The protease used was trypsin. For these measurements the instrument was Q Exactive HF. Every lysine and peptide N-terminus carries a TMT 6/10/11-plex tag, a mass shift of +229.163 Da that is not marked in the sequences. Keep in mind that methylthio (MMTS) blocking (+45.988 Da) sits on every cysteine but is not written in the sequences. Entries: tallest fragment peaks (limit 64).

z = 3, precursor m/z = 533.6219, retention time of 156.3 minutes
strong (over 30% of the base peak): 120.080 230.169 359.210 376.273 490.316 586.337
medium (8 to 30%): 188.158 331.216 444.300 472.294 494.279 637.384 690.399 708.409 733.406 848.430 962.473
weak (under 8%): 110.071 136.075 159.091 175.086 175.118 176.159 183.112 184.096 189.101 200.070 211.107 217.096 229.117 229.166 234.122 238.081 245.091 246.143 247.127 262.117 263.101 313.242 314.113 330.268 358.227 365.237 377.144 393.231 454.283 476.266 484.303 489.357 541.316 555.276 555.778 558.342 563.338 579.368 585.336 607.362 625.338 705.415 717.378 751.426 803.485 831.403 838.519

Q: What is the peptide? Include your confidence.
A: EINFDNFNK, confident, 99%

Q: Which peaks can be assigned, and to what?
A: y1 = 376.273 | y2 = 490.316 | y3 = 637.384 | y4 = 751.426 | b1 = 359.210 | b2 = 472.294 | b3 = 586.337 | b4 = 733.406 | b5 = 848.430 | b6 = 962.473 | y7-H2O^2 = 555.276 | b2-H2O = 454.283 | b5-NH3 = 831.403 | a1 = 331.216 | a2 = 444.300 | a3 = 558.342 | internal NF-CO = 234.122 | internal NF = 262.117 | internal FD = 263.101 | internal NFD = 377.144 | imm(F) = 120.080 | whole tag = 230.169

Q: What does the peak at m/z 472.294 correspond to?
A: Identity of m/z 472.294: b2 - the first 2 residues (EI), charge 1+.

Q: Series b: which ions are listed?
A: b1, b2, b3, b4, b5 and b6.

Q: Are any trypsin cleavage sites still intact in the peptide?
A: Missed sites: 0.